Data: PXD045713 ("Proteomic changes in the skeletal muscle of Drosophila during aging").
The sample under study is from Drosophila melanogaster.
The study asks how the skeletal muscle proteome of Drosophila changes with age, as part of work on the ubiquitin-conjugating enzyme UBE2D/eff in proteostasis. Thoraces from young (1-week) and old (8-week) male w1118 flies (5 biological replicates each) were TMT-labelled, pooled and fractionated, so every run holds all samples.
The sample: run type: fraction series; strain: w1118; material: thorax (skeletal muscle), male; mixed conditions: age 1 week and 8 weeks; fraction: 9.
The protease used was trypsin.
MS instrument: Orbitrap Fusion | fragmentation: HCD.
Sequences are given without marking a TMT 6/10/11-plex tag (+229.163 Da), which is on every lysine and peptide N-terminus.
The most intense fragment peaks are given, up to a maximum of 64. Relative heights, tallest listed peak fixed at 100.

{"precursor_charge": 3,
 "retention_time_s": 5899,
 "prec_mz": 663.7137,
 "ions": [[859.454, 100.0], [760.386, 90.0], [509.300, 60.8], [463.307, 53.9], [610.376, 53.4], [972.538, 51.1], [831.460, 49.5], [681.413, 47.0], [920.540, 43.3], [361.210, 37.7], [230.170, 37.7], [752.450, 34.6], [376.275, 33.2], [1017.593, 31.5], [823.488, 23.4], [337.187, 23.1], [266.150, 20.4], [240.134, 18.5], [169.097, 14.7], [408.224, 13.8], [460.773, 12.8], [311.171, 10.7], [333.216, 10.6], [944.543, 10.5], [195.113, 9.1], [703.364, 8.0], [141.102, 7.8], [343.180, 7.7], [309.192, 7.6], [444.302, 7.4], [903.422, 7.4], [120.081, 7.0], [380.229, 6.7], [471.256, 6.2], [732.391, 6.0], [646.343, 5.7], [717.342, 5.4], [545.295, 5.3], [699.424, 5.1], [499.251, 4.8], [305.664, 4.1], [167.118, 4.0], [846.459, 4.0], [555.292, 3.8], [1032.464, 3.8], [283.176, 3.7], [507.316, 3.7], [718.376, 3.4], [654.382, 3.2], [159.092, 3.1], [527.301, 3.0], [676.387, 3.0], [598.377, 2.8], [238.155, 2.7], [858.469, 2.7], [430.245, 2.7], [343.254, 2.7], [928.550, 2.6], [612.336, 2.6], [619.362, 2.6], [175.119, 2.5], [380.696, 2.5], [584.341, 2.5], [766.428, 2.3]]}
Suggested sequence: MPSTGGVLPPAAAFSK (near certain, 99%)
Modifications: only the fixed ones | Theoretical neutral mass: 1988.1171 Da | Mass error: +1.1 ppm | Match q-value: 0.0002 | Organism: Drosophila melanogaster
Identified fragments:
120.081	F immonium
141.102	internal-PA-CO
167.118	internal-PP-CO
169.097	internal-PA
195.113	internal-PP
230.170	whole tag
240.134	internal-PAA
266.150	internal-PPA
311.171	internal-PAAA
333.216	a1
337.187	internal-PPAA
361.210	b1
376.275	y1
408.224	internal-PPAAA
460.773	y7²⁺
463.307	y2
499.251	internal-PSTGGV
509.300	y8²⁺
545.295	b3
555.292	internal-PPAAAF
610.376	y3
646.343	b4
681.413	y4
703.364	b5
732.391	a6
752.450	y5
760.386	b6
823.488	y6
831.460	a7
859.454	b7
920.540	y7
944.543	a8
972.538	b8
1017.593	y8